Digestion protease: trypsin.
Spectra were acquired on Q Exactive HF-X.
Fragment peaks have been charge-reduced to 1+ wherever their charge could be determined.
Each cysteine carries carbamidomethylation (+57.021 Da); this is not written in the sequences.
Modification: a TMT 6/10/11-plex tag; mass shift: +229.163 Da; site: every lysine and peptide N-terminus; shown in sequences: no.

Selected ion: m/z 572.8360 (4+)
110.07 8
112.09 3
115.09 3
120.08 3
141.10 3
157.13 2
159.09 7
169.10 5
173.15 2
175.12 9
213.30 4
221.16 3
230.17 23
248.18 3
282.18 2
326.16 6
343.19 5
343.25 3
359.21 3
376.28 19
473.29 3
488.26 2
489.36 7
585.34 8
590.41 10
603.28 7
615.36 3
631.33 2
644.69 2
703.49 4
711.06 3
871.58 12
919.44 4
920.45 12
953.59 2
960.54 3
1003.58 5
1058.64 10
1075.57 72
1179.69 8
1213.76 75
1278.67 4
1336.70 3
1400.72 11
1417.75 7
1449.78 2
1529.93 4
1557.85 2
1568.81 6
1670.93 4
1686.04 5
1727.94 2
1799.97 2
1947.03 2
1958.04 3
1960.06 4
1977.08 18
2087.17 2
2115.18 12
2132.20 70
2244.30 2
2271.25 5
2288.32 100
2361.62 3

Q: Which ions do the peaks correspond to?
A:
imm(R-NH3)	112.09
imm(W)	159.09
intact tag	230.17
int PAI	282.18
b1+	359.21
y1+	376.28
b2+	488.26
y2+	489.36
y3+	590.41
b3+	603.28
b6++	631.33
y4+	703.49
y6+	871.58
b4+	960.54
b5+	1075.57
y8+	1213.76
b7-NH3+	1400.72
b7+	1417.75
b9-NH3+	1568.81
y10+	1686.04
b11+	1799.97
parent+	2288.32

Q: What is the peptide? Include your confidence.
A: EEDKDWRPAITIK, 0.99

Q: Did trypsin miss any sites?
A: 1, after K4.

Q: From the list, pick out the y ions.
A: y1, y2, y3, y4, y6, y8 and y10.

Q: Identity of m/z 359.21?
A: m/z 359.21: b1+, the first residue (E), charge 1+.

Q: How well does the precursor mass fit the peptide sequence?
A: We calculate m/z 572.8359, so the error is +0.2 ppm.